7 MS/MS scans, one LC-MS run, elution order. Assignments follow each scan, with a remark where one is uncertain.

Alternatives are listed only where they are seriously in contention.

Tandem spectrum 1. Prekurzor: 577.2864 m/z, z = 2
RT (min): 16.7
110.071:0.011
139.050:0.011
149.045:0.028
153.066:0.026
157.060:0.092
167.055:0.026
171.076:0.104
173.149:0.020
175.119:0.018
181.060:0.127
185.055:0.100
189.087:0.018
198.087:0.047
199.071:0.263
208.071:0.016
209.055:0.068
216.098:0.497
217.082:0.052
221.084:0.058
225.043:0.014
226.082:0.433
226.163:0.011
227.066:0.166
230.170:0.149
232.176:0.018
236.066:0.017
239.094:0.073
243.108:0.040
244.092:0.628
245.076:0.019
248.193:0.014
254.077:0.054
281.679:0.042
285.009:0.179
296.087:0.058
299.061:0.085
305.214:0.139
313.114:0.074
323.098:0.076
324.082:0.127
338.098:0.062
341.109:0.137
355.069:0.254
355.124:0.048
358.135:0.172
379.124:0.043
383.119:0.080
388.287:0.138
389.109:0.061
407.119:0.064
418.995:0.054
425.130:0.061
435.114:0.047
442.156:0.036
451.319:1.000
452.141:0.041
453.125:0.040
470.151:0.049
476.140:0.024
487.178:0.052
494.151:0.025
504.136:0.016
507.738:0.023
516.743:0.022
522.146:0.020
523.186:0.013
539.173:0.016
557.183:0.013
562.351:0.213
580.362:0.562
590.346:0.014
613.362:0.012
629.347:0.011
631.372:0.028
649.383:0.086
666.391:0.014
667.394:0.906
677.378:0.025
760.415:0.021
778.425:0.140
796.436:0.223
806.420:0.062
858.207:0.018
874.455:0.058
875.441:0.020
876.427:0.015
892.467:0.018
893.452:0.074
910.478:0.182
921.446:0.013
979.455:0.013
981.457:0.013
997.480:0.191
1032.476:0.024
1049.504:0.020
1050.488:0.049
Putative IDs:
- NENESEK[TMTpro] - 0.98
Calculated mass: 1152.5583 Da
Cleavages seen: 5 of 6
Peak identities: 451.32 (y1), 667.39 (y3), 244.09 (b2), 580.36 (y2), 216.10 (a2), 226.08 (b2-H2O), 199.07 (int ES-H2O), 796.44 (y4), 562.35 (y2-H2O), 910.48 (y5), 358.14 (b3), 227.07 (b2-NH3), 778.43 (y4-H2O), 305.21 (intact tag), 341.11 (b3-NH3), 649.38 (y3-H2O), 893.45 (y5-NH3), 487.18 (b4), 217.08 (int ES), 470.15 (b4-NH3), 189.09 (int ES-CO), 892.47 (y5-H2O), 557.18 (b5-NH3)

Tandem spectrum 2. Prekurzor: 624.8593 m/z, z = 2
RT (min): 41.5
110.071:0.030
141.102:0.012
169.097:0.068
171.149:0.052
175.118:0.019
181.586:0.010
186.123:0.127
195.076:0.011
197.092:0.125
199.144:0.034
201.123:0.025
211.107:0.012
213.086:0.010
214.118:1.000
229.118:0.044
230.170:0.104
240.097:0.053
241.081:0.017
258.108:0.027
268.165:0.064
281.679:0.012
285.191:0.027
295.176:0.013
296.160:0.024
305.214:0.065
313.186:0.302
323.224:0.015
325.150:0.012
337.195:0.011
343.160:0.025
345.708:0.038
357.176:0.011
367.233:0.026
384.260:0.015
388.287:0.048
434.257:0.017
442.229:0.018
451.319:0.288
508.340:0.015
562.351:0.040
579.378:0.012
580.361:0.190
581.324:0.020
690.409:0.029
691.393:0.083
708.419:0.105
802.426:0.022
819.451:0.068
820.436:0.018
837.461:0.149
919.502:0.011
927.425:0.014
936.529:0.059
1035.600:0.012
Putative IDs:
- VNVVEQEK[TMTpro] - 0.99
Calculated mass: 1247.7046 Da
Cleavages seen: 6 of 7
Peak identities: 214.12 (b2), 313.19 (b3), 451.32 (y1), 580.36 (y2), 837.46 (y4), 186.12 (a2), 197.09 (b2-NH3), 708.42 (y3), 691.39 (y3-NH3), 819.45 (y4-H2O), 305.21 (intact tag), 936.53 (y5), 240.10 (int EQ-H2O), 171.15 (int VV-CO), 229.12 (int VE), 562.35 (y2-H2O), 199.14 (int VV), 690.41 (y3-H2O), 258.11 (int EQ), 285.19 (a3), 201.12 (int VE-CO), 296.16 (b3-NH3), 820.44 (y4-NH3), 442.23 (int NVVE), 295.18 (b3-H2O), 211.11 (int VE-H2O), 1035.60 (y6), 919.50 (y5-NH3), 357.18 (int VEQ)

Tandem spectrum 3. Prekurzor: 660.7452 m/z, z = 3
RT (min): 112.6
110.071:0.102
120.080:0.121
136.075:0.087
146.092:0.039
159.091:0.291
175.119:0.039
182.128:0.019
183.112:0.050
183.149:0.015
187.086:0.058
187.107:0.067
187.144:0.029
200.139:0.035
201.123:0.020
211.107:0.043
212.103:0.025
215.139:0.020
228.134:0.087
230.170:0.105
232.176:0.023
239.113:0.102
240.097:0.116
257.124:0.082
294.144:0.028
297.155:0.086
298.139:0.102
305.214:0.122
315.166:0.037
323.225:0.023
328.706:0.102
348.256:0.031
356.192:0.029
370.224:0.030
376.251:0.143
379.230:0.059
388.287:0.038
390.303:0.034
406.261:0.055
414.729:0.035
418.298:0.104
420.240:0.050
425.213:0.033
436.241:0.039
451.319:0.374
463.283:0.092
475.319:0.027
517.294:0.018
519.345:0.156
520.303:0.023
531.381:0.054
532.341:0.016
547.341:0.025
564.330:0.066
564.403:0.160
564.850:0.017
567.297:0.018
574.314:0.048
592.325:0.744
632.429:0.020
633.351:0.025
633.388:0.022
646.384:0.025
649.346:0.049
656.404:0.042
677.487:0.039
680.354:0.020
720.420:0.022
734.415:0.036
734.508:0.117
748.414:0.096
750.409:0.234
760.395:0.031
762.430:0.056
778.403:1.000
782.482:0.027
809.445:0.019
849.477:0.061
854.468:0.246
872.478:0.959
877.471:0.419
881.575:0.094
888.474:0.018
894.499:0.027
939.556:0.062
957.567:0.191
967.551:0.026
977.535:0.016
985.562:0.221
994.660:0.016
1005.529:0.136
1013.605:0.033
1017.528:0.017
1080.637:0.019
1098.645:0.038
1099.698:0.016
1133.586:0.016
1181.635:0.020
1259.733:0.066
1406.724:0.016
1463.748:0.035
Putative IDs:
- [TMTpro]-TLHTDILFGLIK[TMTpro] at M+1 - 0.99
Calculated mass: 1978.2112 Da
Cleavages seen: 11 of 11
Peak identities: 872.48 (b5), 451.32 (y1), 854.47 (b5-H2O), 985.56 (b6), 957.57 (a6), 564.40 (y2), 519.35 (b2), 305.21 (intact tag), 120.08 (imm(F)), 734.51 (y4), 110.07 (imm(H)), 328.71 (b3++), 881.58 (y5), 379.23 (b4++), 406.26 (b1), 656.40 (b3), 677.49 (y3), 1098.65 (b7), 370.22 (b4-H2O++), 967.55 (b6-H2O), 1080.64 (b7-H2O), 994.66 (y6)

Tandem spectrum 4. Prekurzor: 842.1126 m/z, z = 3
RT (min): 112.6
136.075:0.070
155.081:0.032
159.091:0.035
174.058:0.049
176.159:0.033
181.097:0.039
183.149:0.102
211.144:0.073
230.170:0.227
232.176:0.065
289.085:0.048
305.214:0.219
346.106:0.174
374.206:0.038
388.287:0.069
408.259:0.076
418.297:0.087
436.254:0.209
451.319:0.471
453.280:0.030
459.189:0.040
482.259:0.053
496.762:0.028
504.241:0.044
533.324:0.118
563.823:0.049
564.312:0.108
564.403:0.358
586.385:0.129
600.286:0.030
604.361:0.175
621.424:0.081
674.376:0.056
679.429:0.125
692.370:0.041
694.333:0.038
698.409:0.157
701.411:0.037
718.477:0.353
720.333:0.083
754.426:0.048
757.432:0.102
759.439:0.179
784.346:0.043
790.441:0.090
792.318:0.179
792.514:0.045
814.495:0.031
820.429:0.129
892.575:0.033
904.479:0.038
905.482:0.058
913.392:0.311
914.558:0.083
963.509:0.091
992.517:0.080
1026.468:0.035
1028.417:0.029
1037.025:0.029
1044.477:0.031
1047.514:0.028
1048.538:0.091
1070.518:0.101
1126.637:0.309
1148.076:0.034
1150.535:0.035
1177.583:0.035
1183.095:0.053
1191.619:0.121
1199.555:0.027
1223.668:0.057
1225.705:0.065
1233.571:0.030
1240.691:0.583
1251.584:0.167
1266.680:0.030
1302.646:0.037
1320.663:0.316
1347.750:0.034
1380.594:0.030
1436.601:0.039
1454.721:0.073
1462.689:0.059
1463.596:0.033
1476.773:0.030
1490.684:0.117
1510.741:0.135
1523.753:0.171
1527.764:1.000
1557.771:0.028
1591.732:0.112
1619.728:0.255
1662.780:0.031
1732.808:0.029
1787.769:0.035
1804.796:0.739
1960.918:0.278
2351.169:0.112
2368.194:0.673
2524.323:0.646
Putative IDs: unknown

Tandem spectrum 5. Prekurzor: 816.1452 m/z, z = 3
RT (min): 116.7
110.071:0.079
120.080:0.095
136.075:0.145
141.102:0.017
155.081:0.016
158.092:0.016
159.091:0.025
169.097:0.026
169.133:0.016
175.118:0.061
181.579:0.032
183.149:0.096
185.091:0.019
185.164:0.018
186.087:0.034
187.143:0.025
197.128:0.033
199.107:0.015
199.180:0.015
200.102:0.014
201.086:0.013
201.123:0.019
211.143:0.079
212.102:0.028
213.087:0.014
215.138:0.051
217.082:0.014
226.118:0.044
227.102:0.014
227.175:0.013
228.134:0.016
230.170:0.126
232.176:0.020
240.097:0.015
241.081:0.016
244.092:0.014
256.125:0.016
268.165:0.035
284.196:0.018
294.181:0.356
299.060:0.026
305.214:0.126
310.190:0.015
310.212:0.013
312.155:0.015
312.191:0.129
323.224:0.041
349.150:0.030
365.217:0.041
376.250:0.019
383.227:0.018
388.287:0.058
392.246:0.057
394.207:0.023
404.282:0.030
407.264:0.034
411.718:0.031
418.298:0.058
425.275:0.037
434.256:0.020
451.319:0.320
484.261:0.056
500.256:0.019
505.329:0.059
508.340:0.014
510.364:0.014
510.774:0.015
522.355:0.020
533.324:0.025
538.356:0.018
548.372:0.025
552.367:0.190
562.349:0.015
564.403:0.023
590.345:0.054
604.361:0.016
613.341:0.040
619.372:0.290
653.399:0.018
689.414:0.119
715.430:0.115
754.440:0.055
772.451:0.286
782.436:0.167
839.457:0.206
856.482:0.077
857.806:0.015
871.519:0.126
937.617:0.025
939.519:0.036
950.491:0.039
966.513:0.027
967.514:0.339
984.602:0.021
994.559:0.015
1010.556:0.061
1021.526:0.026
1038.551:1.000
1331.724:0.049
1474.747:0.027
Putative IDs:
- [TMTpro]-SINYGQAPLTLLVGYTK[TMTpro] - 0.99
Calculated mass: 2445.4128 Da
Cleavages seen: 13 of 16
Specificity: one end was not made by the enzyme
Peak identities: 1038.55 (b7), 294.18 (int PLT-H2O), 967.51 (b6), 451.32 (y1), 619.37 (b3), 772.45 (y4), 839.46 (b5), 552.37 (y2), 782.44 (b4), 136.08 (imm(Y)), 312.19 (int PLT), 305.21 (intact tag), 871.52 (y5), 715.43 (y3), 183.15 (int PL-CO), 211.14 (int PL), 1010.56 (a7), 505.33 (b2), 392.25 (b1), 754.44 (y4-H2O), 215.14 (int LT), 1331.72 (b10-H2O), 950.49 (b6-NH3), 425.28 (int PLTL), 939.52 (a6), 186.09 (int GQ), 197.13 (int LT-H2O), 349.15 (int YGQ), 169.10 (int AP), 1021.53 (b7-NH3), 187.14 (int LT-CO), 984.60 (y6), 538.36 (int PLTLL), 383.23 (int APLT), 141.10 (int AP-CO), 158.09 (int GQ-CO), 228.13 (int IN), 199.18 (int LL-CO), 200.10 (int QA), 227.18 (int LL)

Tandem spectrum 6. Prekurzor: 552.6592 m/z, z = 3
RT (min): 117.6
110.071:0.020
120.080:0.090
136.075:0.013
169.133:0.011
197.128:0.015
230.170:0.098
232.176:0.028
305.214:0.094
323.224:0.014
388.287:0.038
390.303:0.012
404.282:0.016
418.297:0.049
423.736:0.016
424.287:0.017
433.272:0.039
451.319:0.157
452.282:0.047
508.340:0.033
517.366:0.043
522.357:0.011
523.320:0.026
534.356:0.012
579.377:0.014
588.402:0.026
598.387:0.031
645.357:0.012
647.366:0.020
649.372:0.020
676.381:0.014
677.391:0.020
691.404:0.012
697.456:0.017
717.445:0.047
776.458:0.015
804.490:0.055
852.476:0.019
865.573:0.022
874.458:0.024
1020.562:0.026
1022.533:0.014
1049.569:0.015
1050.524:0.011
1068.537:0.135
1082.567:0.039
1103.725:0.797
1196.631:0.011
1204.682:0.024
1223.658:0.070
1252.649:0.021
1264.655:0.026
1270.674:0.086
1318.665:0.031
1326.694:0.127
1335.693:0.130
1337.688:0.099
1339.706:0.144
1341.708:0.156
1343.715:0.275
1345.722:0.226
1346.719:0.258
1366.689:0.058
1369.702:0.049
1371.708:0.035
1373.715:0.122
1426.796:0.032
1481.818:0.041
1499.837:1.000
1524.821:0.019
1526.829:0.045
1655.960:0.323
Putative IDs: not identified

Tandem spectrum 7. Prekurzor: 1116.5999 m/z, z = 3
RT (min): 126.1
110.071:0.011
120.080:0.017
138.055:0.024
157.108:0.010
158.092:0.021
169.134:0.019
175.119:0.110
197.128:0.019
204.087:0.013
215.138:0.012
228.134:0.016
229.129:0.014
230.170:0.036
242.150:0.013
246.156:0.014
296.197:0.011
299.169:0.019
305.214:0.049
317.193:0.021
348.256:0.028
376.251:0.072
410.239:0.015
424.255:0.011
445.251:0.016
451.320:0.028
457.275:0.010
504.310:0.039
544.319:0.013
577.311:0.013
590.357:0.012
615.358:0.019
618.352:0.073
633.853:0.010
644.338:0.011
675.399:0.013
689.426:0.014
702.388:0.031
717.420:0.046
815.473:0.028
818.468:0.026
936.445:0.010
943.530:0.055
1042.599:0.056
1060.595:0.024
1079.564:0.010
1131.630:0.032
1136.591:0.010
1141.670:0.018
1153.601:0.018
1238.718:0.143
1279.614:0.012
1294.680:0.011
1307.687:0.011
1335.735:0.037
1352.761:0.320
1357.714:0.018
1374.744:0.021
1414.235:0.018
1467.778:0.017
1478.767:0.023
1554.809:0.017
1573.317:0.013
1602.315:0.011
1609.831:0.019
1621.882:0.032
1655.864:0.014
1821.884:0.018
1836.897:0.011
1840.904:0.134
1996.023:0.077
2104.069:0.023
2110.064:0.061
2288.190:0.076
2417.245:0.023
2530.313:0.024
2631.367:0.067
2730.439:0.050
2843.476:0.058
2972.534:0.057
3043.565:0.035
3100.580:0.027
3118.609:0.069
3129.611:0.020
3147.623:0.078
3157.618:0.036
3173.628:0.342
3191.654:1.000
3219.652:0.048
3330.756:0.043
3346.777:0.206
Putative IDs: no reliable match

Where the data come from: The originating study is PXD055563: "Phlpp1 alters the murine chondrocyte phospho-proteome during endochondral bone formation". The sample comes from Mus musculus. Recorded for this sample: material: chondrocytes; extract: total protein (unenriched); fraction: 11. Cleavage enzyme: trypsin. MS/MS acquired on Orbitrap Fusion Lumos.